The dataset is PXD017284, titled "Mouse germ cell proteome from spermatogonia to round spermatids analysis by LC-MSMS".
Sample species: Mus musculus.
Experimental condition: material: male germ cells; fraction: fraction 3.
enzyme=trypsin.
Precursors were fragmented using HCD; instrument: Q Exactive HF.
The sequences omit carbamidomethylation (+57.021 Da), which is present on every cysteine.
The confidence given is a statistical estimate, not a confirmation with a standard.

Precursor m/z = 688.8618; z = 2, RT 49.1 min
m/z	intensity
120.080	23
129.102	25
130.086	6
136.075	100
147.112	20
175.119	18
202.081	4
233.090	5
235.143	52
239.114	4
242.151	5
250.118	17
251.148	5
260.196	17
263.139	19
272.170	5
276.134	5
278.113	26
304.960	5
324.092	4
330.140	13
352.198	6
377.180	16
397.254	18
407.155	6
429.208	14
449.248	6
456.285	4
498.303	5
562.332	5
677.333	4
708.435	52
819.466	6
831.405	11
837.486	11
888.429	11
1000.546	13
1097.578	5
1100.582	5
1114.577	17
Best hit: VYNYEPLTHLK
Certainty: 0.99
Molecular formula: C65H97N15O18
Theoretical neutral mass: 1375.7136 Da
Precursor mass error: -3.3 ppm
Intensity explained: 76%
Bonds covered: 8 of 10
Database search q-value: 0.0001
Protein: DNA helicase MCM8 (Mcm8, Q9CWV1)
Taxon: Mus musculus
Observed mass: 1375.709 Da
Residues the ladder does not order: V1-Y2, P6-L7
Assigned peaks: 147.112 [y1 +K], 260.196 [y2 +L], 397.254 [y3 +H], 498.303 [y4 +T], 708.435 [y6 +PL], 837.486 [y7 +E], 1000.546 [y8 +Y], 1114.577 [y9 +N], 263.139 [b2 +VY], 377.180 [b3 +N], 129.102 [y1-18], 130.086 [y1-17], 819.466 [y7-18], 235.143 [a2], 239.114 [internal TH], 250.118 [internal YN-28], 251.148 [internal HL], 278.113 [internal YN], 352.198 [internal LTH], 407.155 [internal NYE], 449.248 [internal PLTH], 562.332 [internal PLTHL], 136.075 [Y immonium]